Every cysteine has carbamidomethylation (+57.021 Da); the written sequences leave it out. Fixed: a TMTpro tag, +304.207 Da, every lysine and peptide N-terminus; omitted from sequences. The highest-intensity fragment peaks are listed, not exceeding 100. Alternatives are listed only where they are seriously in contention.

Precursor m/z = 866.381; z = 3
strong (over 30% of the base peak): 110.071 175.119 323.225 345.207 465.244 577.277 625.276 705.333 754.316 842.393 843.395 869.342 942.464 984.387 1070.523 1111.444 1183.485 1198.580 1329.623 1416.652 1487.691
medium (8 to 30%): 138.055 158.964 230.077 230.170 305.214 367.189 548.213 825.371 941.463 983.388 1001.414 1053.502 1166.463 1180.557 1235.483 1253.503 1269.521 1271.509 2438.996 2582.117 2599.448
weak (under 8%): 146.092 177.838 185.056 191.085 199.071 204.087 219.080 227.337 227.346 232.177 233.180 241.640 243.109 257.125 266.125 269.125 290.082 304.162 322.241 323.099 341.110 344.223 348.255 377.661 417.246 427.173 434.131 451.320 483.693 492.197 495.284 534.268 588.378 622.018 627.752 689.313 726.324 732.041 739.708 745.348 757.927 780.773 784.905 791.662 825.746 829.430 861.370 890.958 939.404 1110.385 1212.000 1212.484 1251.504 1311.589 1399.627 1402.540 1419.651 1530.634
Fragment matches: Imm-H at 110.071 | y1 at 175.119 | y2 at 304.162 | tag ion at 305.214 | y3 at 417.246 | b1 at 465.244 | y4 at 577.277 | b2 at 625.276 | y5 at 705.333 | a3 at 726.324 | b3 at 754.316 | y6-NH3 at 825.371 | y6 at 842.393 | b4 at 869.342 | y7 at 941.463 | b5 at 983.388 | b6 at 1111.444 | y9-NH3 at 1180.557 | b17²⁺ at 1212.000 | b8-H2O at 1251.504 | b8 at 1269.521 | y10-NH3 at 1311.589
Leading candidate: CCEDNQASMQQVHQCIER
Match confidence: 0.99
Other contenders: none found
Modified residues: only the fixed ones | Elemental formula: C95[13C]7H166N32[15N]2O37S4 | Monoisotopic mass: 2596.1212 Da | Backbone bonds with an ion: 14 of 17 | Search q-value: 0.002 | Protein's organism: Rattus norvegicus | Termini: one end was not made by the enzyme | Order not shown by the fragments: A7-S8, M9-Q11

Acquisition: Organism of origin: Rattus norvegicus. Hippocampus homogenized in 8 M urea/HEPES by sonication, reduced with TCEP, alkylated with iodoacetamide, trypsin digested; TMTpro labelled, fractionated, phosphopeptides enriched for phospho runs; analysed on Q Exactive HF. Conditions of this sample: material: hippocampus; time: aged (70 weeks old at start); tmt mix: ethanol gavage and water gavage rats; fraction: 8. The proteins had been digested by trypsin. Recorded on Q Exactive HF.